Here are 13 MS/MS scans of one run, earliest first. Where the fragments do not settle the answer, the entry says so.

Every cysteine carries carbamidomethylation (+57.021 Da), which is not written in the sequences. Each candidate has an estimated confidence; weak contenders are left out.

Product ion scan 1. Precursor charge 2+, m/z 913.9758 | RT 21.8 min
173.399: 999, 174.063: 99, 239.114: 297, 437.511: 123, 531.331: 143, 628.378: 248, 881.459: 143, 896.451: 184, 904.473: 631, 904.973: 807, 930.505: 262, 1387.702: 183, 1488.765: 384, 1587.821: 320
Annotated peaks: 531.33 -> y5 | 628.38 -> y6 +P | 930.51 -> y9 +NST | 1387.70 -> y13 | 1488.77 -> y14 +T | 1587.82 -> y15 +V | 239.11 -> b2 +HT | 896.45 -> b8 | 904.47 -> precursor-H2O++ | 904.97 -> precursor-NH3++
Sequences that fit:
1) HTVTTEQVNSTPVGTVR selected as M+1, fairly high
Bonds covered: 6 of 16
Precursor neutral mass: 1825.937 Da (M+1 peak)

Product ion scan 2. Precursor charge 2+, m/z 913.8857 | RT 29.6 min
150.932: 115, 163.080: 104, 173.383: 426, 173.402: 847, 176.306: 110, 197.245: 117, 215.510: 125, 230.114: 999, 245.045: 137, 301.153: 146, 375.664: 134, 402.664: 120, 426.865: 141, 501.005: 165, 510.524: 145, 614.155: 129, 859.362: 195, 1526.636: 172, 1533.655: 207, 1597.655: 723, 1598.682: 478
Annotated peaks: 230.11 -> y2 +PN | 301.15 -> y3 +A | 859.36 -> b7 | 1526.64 -> b13 | 1597.66 -> b14 +A
Sequences that fit:
1) HDDYNTLTQGSM[Oxidation]FAPN, low
Precursor neutral mass: 1825.757 Da

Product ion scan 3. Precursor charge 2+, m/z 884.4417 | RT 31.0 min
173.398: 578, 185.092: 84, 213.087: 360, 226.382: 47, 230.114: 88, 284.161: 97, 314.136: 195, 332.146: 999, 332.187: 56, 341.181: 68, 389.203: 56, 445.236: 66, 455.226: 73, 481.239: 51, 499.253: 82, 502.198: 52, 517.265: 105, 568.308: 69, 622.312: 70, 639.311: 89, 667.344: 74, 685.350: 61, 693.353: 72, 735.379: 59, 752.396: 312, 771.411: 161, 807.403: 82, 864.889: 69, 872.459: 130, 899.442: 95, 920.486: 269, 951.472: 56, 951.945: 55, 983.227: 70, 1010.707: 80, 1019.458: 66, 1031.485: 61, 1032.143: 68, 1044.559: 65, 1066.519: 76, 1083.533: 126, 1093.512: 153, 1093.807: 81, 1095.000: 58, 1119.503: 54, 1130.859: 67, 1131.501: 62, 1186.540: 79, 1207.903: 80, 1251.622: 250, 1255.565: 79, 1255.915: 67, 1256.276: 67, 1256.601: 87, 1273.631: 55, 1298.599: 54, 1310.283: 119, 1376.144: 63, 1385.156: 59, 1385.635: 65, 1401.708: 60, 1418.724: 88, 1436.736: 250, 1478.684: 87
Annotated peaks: 332.15 -> y3 +PDT | 445.24 -> y4 +L | 899.44 -> y9 | 1083.53 -> y11 +PS | 1251.62 -> y13 +PA | 389.20 -> b4 | 517.27 -> b5 +Q | 685.35 -> b7 +PA | 1436.74 -> b15 | 314.14 -> y3-H2O | 1066.52 -> y11-NH3 | 284.16 -> b3-H2O | 499.25 -> b5-H2O | 667.34 -> b7-H2O | 1418.72 -> b15-H2O | 341.18 -> internal-PTAA | 455.23 -> internal-PTAAN | 568.31 -> internal-PTAANL
Sequences that fit:
1) TSLSQPAPSPTAANLPDT, fairly high
Bonds covered: 6 of 17
Precursor neutral mass: 1766.869 Da

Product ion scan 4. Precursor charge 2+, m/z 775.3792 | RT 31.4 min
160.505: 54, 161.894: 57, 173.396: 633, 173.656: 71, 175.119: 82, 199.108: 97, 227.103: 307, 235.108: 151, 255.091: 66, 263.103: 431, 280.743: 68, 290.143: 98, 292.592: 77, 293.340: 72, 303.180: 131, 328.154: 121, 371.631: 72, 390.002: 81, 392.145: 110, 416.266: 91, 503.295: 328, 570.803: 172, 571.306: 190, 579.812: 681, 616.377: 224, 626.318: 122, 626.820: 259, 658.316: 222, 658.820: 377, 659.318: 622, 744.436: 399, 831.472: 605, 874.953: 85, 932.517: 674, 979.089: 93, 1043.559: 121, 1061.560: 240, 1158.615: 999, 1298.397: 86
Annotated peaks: 175.12 -> y1 +R | 303.18 -> y3 +AG | 416.27 -> y4 +L | 503.30 -> y5 +S | 616.38 -> y6 +L | 744.44 -> y8 +GA | 831.47 -> y9 +S | 932.52 -> y10 +T | 1061.56 -> y11 +E | 1158.62 -> y12 +P | 579.81 -> y12++ | 263.10 -> b2 +FD | 392.15 -> b3 +E | 1043.56 -> y11-H2O | 570.80 -> y12-H2O++ | 571.31 -> y12-NH3++ | 235.11 -> a2 | 199.11 -> internal-EP-CO | 227.10 -> internal-EP | 328.15 -> internal-PET
Sequences that fit:
1) FDEPETSGALSLAGR, high
Bonds covered: 11 of 14
Precursor neutral mass: 1548.744 Da

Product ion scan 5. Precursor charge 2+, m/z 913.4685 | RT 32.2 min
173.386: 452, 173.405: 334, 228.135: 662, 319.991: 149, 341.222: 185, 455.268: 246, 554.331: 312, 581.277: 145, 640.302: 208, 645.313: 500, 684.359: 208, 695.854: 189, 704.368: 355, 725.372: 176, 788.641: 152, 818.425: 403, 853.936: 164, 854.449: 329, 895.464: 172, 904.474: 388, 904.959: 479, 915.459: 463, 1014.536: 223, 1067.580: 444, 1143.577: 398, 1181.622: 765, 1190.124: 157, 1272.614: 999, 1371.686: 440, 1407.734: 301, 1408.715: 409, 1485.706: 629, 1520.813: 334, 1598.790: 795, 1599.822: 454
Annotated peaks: 645.31 -> y6 | 915.46 -> y8 +RN | 1014.54 -> y9 +V | 1143.58 -> y10 +E | 1272.61 -> y11 +E | 1371.69 -> y12 +V | 1485.71 -> y13 +N | 1598.79 -> y14 +L | 228.14 -> b2 +VQ | 341.22 -> b3 +L | 455.27 -> b4 +N | 554.33 -> b5 +V | 1067.58 -> b9 | 1181.62 -> b10 +N | 1407.73 -> b12 +PE | 704.37 -> b12++ | 1520.81 -> b13 +L | 818.43 -> b14++ +D | 853.94 -> b15++ +A | 695.85 -> b12-NH3++ | 904.47 -> precursor-H2O++ | 904.96 -> precursor-NH3++
Sequences that fit:
1) VQLNVEEVRNPELDAT, high
Bonds covered: 13 of 15
Precursor neutral mass: 1824.922 Da

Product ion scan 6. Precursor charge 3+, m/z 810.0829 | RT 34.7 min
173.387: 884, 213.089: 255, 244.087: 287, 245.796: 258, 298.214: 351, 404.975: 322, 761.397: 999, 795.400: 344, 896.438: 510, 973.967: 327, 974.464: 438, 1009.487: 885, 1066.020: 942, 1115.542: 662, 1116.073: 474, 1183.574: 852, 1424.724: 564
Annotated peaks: 973.97 -> y17++ | 1009.49 -> y18++ +A | 1066.02 -> y19++ +L | 1115.54 -> y20++ +V | 298.21 -> b3 +VVV | 974.46 -> y17++ isotope
Sequences that fit:
1) VVVLANDAELASNVEQ[Deamidated]ESLDRR, very low
2) VVVLAN[Deamidated]DAELASNVEQESLDRR, very low
3) VVVLANDAELASN[Deamidated]VEQESLDRR, very low
Too few site-determining ions to place the modification firmly.
Precursor neutral mass: 2427.227 Da

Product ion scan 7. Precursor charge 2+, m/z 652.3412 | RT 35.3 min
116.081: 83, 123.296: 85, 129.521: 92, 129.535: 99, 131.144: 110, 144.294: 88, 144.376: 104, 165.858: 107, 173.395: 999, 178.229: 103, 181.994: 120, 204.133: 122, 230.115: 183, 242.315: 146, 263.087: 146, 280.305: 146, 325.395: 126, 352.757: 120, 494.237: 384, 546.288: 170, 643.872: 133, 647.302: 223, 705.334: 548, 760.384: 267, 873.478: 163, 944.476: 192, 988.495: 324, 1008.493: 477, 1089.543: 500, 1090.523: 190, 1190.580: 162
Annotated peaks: 263.09 -> y2 +DE | 647.30 -> y5 +DRI | 760.38 -> y6 +L | 988.50 -> y8 +DL | 1089.54 -> y9 +T | 1190.58 -> y10 +T
Sequences that fit:
1) LTTDLLDRIDE, high
Bonds covered: 6 of 10
Precursor neutral mass: 1302.668 Da

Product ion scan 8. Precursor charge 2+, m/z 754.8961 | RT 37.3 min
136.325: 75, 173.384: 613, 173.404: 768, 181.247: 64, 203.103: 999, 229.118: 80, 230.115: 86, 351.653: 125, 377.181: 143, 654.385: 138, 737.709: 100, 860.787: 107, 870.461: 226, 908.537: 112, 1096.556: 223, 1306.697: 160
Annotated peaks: 203.10 -> y2 +PS | 654.39 -> b7 | 870.46 -> b9 +TD | 1096.56 -> b11 +PE | 1306.70 -> b13 +PL | 229.12 -> internal-LD
Sequences that fit:
1) IAAALDVTDPEPLPS, fairly high
Bonds covered: 4 of 14
Precursor neutral mass: 1507.778 Da

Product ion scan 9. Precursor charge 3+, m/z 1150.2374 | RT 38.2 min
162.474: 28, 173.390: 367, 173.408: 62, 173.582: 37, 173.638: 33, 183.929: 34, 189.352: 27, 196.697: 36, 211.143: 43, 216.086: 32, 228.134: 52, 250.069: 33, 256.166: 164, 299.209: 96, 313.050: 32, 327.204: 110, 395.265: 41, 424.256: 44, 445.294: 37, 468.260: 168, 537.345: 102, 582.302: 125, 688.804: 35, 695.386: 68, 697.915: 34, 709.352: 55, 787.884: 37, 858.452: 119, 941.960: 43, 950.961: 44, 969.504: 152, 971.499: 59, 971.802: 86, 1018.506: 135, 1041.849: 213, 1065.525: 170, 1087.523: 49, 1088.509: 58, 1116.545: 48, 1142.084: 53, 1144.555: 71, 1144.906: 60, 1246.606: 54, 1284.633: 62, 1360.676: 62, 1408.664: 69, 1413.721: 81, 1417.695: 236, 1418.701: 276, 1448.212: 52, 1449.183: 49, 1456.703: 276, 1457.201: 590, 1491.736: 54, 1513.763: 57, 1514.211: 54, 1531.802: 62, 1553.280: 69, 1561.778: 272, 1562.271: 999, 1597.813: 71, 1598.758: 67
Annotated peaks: 468.26 -> y4 | 582.30 -> y5 +N | 695.39 -> y6 +I | 858.45 -> y7 +Y | 1360.68 -> y11 | 1417.70 -> y12 +G | 709.35 -> y12++ | 1018.51 -> y18++ | 1456.70 -> y26++ | 1561.78 -> y28++ +PL | 256.17 -> b3 +VGV | 327.20 -> b4 +A | 424.26 -> b5 +P | 537.35 -> b6 +L | 1413.72 -> b14 | 1513.76 -> y13-NH3 | 950.96 -> b19-H2O++ | 299.21 -> a4 | 1144.56 -> precursor-NH3+++ | 228.13 -> internal-GVA | 1418.70 -> y12 isotope | 1457.20 -> y26++ isotope
Sequences that fit:
1) VGVAPLPTFSGHSYPGYSTIGGW[Dioxidation]NLYINPHSK, very low
Precursor neutral mass: 3447.690 Da

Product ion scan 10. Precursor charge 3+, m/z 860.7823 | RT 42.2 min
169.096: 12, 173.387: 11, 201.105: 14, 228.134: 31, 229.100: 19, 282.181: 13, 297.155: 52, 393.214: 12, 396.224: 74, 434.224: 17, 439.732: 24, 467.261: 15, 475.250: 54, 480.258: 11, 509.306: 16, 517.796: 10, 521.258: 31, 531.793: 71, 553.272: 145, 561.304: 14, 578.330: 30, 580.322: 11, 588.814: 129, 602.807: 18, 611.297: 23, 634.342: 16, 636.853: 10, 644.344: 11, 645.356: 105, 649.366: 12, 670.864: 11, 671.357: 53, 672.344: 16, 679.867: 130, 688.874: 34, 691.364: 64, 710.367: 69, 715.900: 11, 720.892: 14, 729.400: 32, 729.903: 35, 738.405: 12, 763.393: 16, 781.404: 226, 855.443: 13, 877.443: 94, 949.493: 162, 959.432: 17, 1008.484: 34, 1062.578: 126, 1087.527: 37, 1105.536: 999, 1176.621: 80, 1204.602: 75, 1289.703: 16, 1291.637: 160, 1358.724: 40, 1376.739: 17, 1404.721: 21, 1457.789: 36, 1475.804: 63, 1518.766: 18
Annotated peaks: 434.22 -> y4 | 521.26 -> y5 +S | 634.34 -> y6 +L | 691.36 -> y7 +G | 877.44 -> y8 +W | 1008.48 -> y9 +M | 1105.54 -> y10 +P | 553.27 -> y10++ | 1204.60 -> y11 +V | 602.81 -> y11++ | 1291.64 -> y12 +S | 1404.72 -> y13 +L | 1518.77 -> y14 +N | 480.26 -> b5 | 611.30 -> b6 +M | 710.37 -> b7 +V | 781.40 -> b8 +A | 439.73 -> b9++ +P | 949.49 -> b10 +A | 475.25 -> b10++ | 1062.58 -> b11 +L | 531.79 -> b11++ | 1176.62 -> b12 +N | 588.81 -> b12++ | 1289.70 -> b13 +L | 645.36 -> b13++ | 1376.74 -> b14 +S | 688.87 -> b14++ | 1475.80 -> b15 +V | 738.41 -> b15++ | 1087.53 -> y10-H2O | 763.39 -> b8-H2O | 1358.72 -> b14-H2O | 679.87 -> b14-H2O++ | 1457.79 -> b15-H2O | 729.40 -> b15-H2O++ | 169.10 -> internal-AP | 201.11 -> internal-PM-CO | 228.13 -> internal-LN | 229.10 -> internal-PM | 282.18 -> internal-PAL | 396.22 -> internal-PALN | 509.31 -> internal-PALNL | 729.90 -> b15-H2O++ isotope
Sequences that fit:
1) GIAHTMVAPALNLSVPMWGLSGTEK, high
Bonds covered: 17 of 24
Precursor neutral mass: 2579.325 Da

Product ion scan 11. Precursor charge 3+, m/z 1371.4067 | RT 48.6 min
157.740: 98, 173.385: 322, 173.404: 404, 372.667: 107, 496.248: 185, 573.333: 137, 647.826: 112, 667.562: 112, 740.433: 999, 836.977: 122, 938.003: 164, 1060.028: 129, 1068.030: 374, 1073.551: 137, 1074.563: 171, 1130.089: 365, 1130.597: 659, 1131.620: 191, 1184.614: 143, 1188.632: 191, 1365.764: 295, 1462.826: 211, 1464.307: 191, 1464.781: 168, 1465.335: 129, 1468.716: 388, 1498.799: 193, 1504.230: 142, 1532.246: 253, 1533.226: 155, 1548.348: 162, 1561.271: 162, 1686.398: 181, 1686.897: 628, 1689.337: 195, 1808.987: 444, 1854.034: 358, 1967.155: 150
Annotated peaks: none
Sequences that fit: no reliable match
Precursor neutral mass: 4111.198 Da

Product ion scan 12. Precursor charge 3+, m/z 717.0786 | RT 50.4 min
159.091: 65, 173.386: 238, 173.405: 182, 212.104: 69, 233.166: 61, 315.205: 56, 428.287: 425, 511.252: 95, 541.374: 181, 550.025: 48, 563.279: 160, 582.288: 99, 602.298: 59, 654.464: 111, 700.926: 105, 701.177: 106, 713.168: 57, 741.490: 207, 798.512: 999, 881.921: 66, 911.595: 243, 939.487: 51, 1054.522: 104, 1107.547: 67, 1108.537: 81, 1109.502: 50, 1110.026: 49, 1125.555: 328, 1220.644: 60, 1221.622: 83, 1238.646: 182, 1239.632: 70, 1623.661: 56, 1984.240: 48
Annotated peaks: 428.29 -> y4 | 541.37 -> y5 +L | 654.46 -> y6 +I | 741.49 -> y7 +S | 798.51 -> y8 +G | 911.60 -> y9 +L | 939.49 -> b10 | 1054.52 -> b11 +N[Deamidated] | 1125.56 -> b12 +A | 1238.65 -> b13 +L | 212.10 -> b3-H2O | 1107.55 -> b12-H2O | 1108.54 -> b12-NH3 | 1220.64 -> b13-H2O | 1221.62 -> b13-NH3 | 511.25 -> internal-PINAN[Deamidated] | 582.29 -> internal-PINAN[Deamidated]A
Sequences that fit:
1) ASALSNPINAN[Deamidated]ALLGSILPALK, low
2) ASALSNPIN[Deamidated]ANALLGSILPALK, very low
3) ASALSN[Deamidated]PINANALLGSILPALK, very low
Too few site-determining ions to place the modification firmly.
Precursor neutral mass: 2148.214 Da

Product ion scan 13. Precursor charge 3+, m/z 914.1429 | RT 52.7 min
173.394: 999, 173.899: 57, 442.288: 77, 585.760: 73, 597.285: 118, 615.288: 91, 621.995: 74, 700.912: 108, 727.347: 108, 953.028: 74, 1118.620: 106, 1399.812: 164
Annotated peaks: 1118.62 -> y11 | 1399.81 -> y14 +PAL | 615.29 -> b5 | 597.29 -> b5-H2O
Sequences that fit:
1) NVNTWPVTNWEPALAQTVMSGLLAK, low
Precursor neutral mass: 2739.407 Da

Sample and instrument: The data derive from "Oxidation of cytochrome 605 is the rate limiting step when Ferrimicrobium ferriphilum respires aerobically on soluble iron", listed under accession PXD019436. The sample is from Ferrimicrobium acidiphilum DSM 19497. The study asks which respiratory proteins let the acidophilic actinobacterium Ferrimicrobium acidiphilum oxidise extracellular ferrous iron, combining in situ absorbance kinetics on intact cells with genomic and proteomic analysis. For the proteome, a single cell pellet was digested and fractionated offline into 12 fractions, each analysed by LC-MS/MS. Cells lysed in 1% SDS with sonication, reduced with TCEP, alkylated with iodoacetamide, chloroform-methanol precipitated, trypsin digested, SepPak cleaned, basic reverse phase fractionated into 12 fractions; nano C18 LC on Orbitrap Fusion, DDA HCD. The sample: run type: fraction series; strain: DSM 19497; material: cells; fraction: basic reverse phase fraction 06. Proteins were cut into peptides with trypsin. The mass spectrometer used was Orbitrap Fusion, with HCD as the fragmentation method.